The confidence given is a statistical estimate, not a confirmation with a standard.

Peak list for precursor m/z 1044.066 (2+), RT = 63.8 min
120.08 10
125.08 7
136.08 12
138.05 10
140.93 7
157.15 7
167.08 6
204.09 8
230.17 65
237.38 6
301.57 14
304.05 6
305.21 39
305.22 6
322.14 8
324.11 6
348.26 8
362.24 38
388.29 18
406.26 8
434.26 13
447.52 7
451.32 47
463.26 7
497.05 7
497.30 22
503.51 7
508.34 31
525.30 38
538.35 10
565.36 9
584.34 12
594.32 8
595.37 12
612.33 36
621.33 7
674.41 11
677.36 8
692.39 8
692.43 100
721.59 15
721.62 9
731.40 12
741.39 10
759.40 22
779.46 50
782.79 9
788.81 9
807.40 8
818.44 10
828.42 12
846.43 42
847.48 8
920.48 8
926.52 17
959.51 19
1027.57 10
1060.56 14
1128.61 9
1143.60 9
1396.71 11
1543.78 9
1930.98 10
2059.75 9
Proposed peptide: (tmtpro)-GYSFSLTTFSPSGK(tmtpro)
Confidence in the match: 0.99
Alternatives: none
Mods: a TMTpro tag on the N-terminus and a TMTpro tag on K14
Chemical formula: C84[13C]14H149N17[15N]4O28
Backbone bonds with an ion: 13 of 13
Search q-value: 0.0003
Protein match: Proteasome subunit alpha type-2 (Psma2, P17220)
Location: 5-18
Species: Rattus norvegicus
Stretches of unproven order: none
Labelled peaks:
451.32,y1
508.34,y2
595.37,y3
692.43,y4
779.46,y5
926.52,y6
1027.57,y7
1128.61,y8
362.24,b1
525.30,b2
612.33,b3
759.40,b4
846.43,b5
959.51,b6
1060.56,b7
674.41,y4-18
594.32,b3-18
741.39,b4-18
828.42,b5-18
1143.60,b8-18
497.30,a2
584.34,a3
731.40,a4
818.44,a5
322.14,internal-SFS
120.08,imm. F
136.08,imm. Y
305.21,intact tag

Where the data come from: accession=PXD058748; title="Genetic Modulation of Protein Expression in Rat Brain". In terms of species, the sample is from Rattus norvegicus. Sample conditions: material: whole brain. The protein sample was treated with trypsin for digestion. MS/MS on Orbitrap Fusion, fragmentation by HCD.